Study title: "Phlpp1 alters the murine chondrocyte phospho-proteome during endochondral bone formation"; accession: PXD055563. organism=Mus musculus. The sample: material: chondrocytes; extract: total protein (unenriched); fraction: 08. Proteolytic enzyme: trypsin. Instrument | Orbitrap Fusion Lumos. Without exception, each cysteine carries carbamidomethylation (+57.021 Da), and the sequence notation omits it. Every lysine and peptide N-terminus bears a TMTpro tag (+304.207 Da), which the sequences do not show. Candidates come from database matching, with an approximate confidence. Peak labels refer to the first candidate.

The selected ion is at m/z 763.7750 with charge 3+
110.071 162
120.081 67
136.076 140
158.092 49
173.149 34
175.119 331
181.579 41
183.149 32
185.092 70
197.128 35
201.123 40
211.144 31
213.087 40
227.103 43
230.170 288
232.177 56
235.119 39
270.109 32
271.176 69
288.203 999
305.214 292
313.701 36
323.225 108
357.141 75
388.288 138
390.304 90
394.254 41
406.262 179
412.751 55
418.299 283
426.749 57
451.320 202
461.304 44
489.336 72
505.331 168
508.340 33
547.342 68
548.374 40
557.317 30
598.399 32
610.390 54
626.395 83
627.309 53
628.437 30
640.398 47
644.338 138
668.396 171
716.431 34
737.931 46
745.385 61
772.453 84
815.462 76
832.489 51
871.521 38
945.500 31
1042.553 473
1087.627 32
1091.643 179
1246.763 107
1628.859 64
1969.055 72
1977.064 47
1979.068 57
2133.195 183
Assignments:
175.119 y1
288.203 y2
644.338 y6
745.385 y7
945.500 y9
1042.553 y10
737.931 y11^2
406.262 b1
505.331 b2
668.396 b3
815.462 b4
716.431 b7^2
158.092 y1-NH3
271.176 y2-NH3
627.309 y6-NH3
640.398 a3
185.092 int PS
201.123 int SL
357.141 int PSGD
120.081 F immonium
136.076 Y immonium
305.214 cleaved tag
Candidates:
1) TVYFKPSLTPSGDLR [0.99]
Modified residues: only the fixed ones; Formula: C93[13C]14H171N21[15N]4O29; Calculated monoisotopic mass: 2288.3026 Da; Share of listed intensity explained: 53%; Bond coverage: 11 of 14; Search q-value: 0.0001; Organism: Mus musculus; Observed mass: 2288.303 Da; Residues the ladder does not order: P10-D13